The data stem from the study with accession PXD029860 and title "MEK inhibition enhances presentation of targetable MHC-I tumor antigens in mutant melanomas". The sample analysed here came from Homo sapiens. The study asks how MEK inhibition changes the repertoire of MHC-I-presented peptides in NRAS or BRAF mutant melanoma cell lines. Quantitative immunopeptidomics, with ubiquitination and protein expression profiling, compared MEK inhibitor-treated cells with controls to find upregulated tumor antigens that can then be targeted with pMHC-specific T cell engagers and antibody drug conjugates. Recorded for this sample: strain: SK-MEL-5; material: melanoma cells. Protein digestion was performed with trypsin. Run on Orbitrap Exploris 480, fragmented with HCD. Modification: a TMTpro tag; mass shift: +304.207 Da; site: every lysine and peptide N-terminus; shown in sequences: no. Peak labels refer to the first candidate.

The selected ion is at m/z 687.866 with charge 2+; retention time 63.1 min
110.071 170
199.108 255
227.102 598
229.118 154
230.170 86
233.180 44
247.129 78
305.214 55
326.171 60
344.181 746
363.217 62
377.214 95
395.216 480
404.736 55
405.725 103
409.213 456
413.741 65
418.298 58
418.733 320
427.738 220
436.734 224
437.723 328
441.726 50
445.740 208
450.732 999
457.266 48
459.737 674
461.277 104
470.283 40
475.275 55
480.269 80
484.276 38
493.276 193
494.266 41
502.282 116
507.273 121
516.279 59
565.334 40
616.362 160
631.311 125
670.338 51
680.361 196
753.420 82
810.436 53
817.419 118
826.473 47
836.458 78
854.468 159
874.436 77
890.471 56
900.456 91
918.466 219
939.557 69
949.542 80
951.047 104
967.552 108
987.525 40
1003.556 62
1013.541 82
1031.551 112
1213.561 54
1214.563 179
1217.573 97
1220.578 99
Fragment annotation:
247.129 → y2 +EV
344.181 → y3 +P
457.266 → y4 +I
418.298 → b1 +L
565.334 → b2 +M[Oxidation]
680.361 → b3 +D
817.419 → b4 +H
409.213 → b4 2+
918.466 → b5 +T
459.737 → b5 2+
1031.551 → b6 +I
516.279 → b6 2+
229.118 → y2-H2O
326.171 → y3-H2O
616.362 → b3-CH4SO
753.420 → b4-CH4SO
854.468 → b5-CH4SO
900.456 → b5-H2O
450.732 → b5-H2O 2+
967.552 → b6-CH4SO
1013.541 → b6-H2O
507.273 → b6-H2O 2+
890.471 → a5
1003.556 → a6
199.108 → PE-CO internal
227.102 → PE internal
110.071 → immonium H
305.214 → cleaved tag
Peptide: LM[Oxidation]DHTIPEV
Confidence: firm
Modifications: oxidation on M2; Monoisotopic mass: 1373.7185 Da; Explained intensity: 59%; Taxon: Homo sapiens; Residues whose order the peaks leave open: E8-V9